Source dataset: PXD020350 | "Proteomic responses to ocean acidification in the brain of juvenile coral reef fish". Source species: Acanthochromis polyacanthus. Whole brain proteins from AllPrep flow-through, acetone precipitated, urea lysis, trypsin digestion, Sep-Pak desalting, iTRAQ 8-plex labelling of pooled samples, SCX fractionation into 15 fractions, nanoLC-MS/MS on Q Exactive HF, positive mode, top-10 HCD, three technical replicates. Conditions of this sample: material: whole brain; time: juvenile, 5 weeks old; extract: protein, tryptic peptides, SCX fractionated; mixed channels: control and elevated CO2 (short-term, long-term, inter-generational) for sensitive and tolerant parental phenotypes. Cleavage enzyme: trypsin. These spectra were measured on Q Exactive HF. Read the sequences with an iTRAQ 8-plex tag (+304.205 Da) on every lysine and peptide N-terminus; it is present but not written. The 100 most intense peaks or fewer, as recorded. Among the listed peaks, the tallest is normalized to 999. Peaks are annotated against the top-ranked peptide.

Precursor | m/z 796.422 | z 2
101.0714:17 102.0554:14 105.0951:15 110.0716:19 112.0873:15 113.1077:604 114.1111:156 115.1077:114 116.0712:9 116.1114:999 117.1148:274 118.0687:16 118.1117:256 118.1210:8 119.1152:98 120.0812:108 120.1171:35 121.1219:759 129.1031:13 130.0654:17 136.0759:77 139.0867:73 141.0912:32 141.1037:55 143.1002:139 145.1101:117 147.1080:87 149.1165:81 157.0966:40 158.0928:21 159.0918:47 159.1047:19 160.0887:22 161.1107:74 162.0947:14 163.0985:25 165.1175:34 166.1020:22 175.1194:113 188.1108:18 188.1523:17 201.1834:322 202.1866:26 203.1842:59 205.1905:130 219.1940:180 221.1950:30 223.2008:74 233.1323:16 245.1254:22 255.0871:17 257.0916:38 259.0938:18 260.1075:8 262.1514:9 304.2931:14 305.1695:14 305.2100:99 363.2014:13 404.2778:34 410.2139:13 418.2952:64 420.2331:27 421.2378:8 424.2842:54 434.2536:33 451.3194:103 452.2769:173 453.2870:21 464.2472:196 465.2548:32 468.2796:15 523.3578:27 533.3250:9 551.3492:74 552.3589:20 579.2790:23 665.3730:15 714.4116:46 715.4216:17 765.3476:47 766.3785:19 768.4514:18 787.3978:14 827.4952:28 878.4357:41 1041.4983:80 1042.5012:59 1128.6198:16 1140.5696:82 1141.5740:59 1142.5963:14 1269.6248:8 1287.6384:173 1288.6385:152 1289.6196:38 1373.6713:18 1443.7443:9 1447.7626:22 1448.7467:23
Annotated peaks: imm R-NH3 (112.0873), reporter ion (113.1077), reporter ion (114.1111), reporter ion (115.1077), reporter ion (116.1114), reporter ion (117.1148), reporter ion (118.1117), reporter ion (118.1210), reporter ion (119.1152), reporter ion (120.1171), reporter ion (121.1219), imm Y (136.0759), y1-NH3 (158.0928), imm W (159.0918), y1 (175.1194), y2-NH3 (245.1254), y2 (262.1514), whole tag (305.2100), y3 (363.2014), a1 (424.2842), b1 (452.2769), y4 (464.2472), y4 iso1 (465.2548), a2 (523.3578), b2 (551.3492), y5 (579.2790), b3 (714.4116), b3 iso1 (715.4216), y6 (765.3476), b4 (827.4952), y7 (878.4357), y8 (1041.4983), y8 iso1 (1042.5012), y9 (1140.5696), y9 iso1 (1141.5740)
Ranking:
#1 FVYIWDTTSR: 99%
Elemental formula: C68[13C]7H110N17[15N]O20 | Bond coverage: 9 of 9 | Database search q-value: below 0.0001 | Protein match: U5 small nuclear ribonucleoprotein 40 kDa protein (A0A3Q1H0D0) | Taxon: Acanthochromis polyacanthus